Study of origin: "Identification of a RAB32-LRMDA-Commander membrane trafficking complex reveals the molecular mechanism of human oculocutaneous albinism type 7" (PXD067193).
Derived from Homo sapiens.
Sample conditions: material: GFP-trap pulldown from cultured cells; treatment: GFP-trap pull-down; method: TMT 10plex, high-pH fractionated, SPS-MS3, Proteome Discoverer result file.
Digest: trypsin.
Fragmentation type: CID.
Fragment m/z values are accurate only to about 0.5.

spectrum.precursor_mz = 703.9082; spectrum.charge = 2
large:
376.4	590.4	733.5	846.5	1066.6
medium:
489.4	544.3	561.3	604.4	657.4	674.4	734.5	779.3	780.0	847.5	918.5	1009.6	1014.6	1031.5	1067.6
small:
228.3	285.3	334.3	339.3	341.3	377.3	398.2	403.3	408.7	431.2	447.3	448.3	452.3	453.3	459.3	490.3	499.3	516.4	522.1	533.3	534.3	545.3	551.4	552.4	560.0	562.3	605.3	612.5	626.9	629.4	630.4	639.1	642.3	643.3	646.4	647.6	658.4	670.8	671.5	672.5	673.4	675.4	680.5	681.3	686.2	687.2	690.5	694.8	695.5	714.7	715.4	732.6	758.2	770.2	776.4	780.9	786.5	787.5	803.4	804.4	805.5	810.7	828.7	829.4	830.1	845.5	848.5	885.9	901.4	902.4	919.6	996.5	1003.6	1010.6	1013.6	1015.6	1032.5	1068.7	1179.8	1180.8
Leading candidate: LNIGYIEDLK(+229.16) - 0.99
Mods: a TMT 6/10/11-plex tag on K10; Calculated mass: 1405.8020 Da; Matched intensity: 76%; Cleavages seen: 8 of 9; Organism: Homo sapiens; Precursor neutral mass: 1405.802 Da; Order not fixed by the main ion series: L1-N2
What each peak is:
mz,ion
376.4,y_1
489.4,y_2
604.4,y_3
733.5,y_4
846.5,y_5
1009.6,y_6
1066.6,y_7
1179.8,y_8
590.4,y_8(2+)
228.3,b_2
341.3,b_3
398.2,b_4
561.3,b_5
674.4,b_6
803.4,b_7
918.5,b_8
1031.5,b_9
715.4,y_4-18
544.3,b_5-17
657.4,b_6-17
786.5,b_7-17
901.4,b_8-17
1013.6,b_9-18
1014.6,b_9-17
533.3,a_5
646.4,a_6
694.8,precursor-18(2+)
377.3,y_1 13C
490.3,y_2 13C
545.3,b_5-17 13C
562.3,b_5 13C
605.3,y_3 13C
658.4,b_6-17 13C
675.4,b_6 13C
734.5,y_4 13C
787.5,b_7-17 13C
804.4,b_7 13C
847.5,y_5 13C
902.4,b_8-17 13C
919.6,b_8 13C
1010.6,y_6 13C
1015.6,b_9-17 13C
1032.5,b_9 13C
1067.6,y_7 13C
1180.8,y_8 13C